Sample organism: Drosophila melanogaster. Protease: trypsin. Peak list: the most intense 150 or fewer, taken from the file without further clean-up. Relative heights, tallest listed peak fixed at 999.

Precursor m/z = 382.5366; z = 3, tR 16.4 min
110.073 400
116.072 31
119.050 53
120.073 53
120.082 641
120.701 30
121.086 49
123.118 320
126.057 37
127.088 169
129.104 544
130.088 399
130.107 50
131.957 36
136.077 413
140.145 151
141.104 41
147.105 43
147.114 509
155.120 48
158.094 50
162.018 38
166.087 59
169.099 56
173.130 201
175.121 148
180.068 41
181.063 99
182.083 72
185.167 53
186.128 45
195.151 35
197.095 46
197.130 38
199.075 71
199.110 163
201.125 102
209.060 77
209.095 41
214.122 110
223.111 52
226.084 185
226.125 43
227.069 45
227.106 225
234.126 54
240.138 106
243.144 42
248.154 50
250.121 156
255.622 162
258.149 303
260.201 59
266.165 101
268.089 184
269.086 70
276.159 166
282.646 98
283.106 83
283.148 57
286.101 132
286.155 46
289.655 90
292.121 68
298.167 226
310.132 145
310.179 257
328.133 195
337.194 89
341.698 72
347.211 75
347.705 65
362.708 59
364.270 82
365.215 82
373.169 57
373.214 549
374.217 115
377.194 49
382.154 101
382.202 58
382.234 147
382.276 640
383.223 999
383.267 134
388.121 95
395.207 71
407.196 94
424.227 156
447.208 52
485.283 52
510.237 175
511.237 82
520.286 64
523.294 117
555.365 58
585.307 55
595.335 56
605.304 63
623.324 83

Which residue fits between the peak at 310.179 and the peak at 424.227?
Subtraction gives 114.048, which matches the residue mass of asparagine (N) (114.043).

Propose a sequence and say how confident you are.
HKEDIVNYK, 99%

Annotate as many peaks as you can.
147.114 y1 +K, 310.179 y2 +Y, 424.227 y3 +N, 523.294 y4 +V, 266.165 b2 +HK, 395.207 b3 +E, 510.237 b4 +D, 255.622 b4^2+, 623.324 b5 +I, 129.104 y1-18, 130.088 y1-17, 407.196 y3-17, 248.154 b2-18, 377.194 b3-18, 110.073 H immonium, 136.077 Y immonium, 130.107 y1-18 M+1, 511.237 b4 M+1